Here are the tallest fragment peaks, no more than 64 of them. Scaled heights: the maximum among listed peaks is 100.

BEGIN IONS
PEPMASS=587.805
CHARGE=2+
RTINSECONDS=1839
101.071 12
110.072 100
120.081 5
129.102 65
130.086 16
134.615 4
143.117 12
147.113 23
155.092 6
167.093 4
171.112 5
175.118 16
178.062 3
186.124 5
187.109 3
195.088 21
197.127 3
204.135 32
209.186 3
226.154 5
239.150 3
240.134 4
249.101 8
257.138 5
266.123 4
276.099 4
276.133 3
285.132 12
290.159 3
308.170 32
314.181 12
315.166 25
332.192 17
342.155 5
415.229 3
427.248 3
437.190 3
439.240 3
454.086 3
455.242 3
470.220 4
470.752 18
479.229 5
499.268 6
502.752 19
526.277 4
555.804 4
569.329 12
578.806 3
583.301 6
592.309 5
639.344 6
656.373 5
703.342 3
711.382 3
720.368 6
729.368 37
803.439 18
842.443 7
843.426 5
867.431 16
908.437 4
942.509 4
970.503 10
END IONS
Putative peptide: IGHFQLM(+15.99)QGK
Match probability: 0.99
Matched intensity: 77%
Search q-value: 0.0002
Source protein: Isovaleryl-CoA dehydrogenase, mitochondrial (IVD, P26440)
Protein's organism: Homo sapiens
Observed mass: 1173.595 Da
Order not shown by the fragments: I1-G2
Assigned peaks:
101.071  Q immonium
110.072  H immonium
120.081  F immonium
129.102  y1-H2O
130.086  y1-NH3
143.117  a2
147.113  y1
167.093  internal-GH-CO
171.112  b2
186.124  y2-H2O
187.109  y2-NH3
195.088  internal-GH
204.135  y2
257.138  internal-HF-CO
276.099  internal-M(+15.99)Q
276.133  internal-FQ
285.132  internal-HF
290.159  b3-H2O
308.170  b3
314.181  y3-H2O
315.166  y3-NH3
332.192  y3
342.155  internal-GHF
415.229  y4-CH4SO
455.242  b4
470.752  y8-CH4SO²⁺
479.229  y4
502.752  y8²⁺
526.277  internal-HFQL
555.804  prec-CH4SO²⁺
578.806  prec-H2O²⁺
583.301  b5
592.309  y5
656.373  y6-CH4SO
703.342  y6-NH3
720.368  y6
803.439  y7-CH4SO
843.426  b7
867.431  y7

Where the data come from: The sample was taken from Homo sapiens. The sample: run type: fraction series; material: kidney cortex biopsy, pooled; fraction: gel slice 15. The protease used was trypsin. Mass spectrometer: Q Exactive HF.